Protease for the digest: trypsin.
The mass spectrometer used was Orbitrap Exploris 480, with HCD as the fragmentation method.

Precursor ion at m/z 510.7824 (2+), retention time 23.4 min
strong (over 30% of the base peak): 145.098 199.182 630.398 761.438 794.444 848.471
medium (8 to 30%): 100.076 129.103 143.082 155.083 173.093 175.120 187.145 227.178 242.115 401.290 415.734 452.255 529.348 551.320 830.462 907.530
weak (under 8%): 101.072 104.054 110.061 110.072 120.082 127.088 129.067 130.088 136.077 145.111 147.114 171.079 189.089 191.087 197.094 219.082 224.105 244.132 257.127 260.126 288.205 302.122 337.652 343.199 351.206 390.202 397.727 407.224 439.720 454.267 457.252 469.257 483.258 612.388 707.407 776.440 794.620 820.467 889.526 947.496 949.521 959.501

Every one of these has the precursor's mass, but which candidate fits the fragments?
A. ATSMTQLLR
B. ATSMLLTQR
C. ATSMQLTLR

The answer is A, ATSMTQLLR. b and y ions that find a matching peak: 10 for A, 7 for B and 8 for C.

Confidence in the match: very high, 99%
Ion assignments: {"848.47": "y7", "630.40": "y5", "761.44": "y6", "199.18": "LL-CO internal", "145.10": "a2", "529.35": "y4", "173.09": "b2", "415.73": "y7-H2O 2+", "242.12": "b3-H2O", "175.12": "y1", "401.29": "y3", "227.18": "LL internal", "155.08": "b2-H2O", "830.46": "y7-H2O", "288.21": "y2", "191.09": "SM-CO internal", "104.05": "imm. M", "101.07": "imm. Q", "219.08": "SM internal", "343.20": "TQL internal", "260.13": "b3", "949.52": "y8", "189.09": "TS internal", "612.39": "y5-H2O", "171.08": "TS-H2O internal"}